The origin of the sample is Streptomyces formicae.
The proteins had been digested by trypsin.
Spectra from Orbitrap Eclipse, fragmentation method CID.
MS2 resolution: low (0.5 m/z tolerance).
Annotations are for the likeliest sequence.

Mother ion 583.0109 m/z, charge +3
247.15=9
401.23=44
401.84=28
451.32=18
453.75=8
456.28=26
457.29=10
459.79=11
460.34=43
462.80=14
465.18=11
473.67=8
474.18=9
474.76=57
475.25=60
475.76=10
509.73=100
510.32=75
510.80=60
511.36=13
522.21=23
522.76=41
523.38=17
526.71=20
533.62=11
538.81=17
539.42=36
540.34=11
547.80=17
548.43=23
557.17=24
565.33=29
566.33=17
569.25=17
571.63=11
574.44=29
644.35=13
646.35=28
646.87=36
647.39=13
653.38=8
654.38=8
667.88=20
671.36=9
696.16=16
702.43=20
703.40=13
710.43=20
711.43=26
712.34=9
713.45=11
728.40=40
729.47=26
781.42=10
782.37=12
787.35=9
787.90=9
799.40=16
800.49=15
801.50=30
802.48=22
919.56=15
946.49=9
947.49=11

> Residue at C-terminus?
R = arginine.

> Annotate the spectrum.
| m/z | ion |
|---|---|
| 456.28 | y4 |
| 671.36 | y6 |
| 728.40 | y7 |
| 799.40 | y8 |
| 946.49 | y9 |
| 473.67 | y9++ |
| 475.25 | b2 |
| 702.43 | b4 |
| 801.50 | b5 |
| 510.32 | b7++ |
| 538.81 | b8++ |
| 646.87 | b10++ |
| 653.38 | y6-H2O |

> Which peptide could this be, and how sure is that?
1. [+304.2071]-LGLNVFAGNTPALR	confident

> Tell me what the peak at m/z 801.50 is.
The ion b5 gives the peak at m/z 801.50; it corresponds to the first 5 residues (LGLNV), charge 1+.

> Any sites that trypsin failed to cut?
It has none.

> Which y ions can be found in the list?
y4, y6, y7, y8 and y9.

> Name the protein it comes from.
N-acetyltransferase domain-containing protein (KY5_1330c, A0A291Q4B3), residues 242 to 255.